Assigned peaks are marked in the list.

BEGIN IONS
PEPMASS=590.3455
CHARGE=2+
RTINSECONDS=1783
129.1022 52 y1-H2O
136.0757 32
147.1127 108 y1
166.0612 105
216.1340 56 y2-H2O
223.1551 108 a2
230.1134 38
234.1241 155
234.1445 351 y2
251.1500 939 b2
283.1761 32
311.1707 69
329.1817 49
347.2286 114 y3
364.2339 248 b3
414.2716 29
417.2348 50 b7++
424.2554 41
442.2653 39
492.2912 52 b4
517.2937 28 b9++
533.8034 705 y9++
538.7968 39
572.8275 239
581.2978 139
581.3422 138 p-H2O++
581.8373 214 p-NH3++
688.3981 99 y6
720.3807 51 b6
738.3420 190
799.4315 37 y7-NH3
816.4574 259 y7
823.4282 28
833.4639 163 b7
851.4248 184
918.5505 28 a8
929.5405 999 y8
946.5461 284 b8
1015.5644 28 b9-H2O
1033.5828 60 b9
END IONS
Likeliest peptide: LHLQNNLISK
ID confidence: confident
Runners-up: n/a
Mods: none | Precursor mass error: -0.6 ppm | Residues the ladder does not order: none

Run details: Experimental condition: run type: standard. The experiment used HCD for fragmentation. Material: synthetic peptides.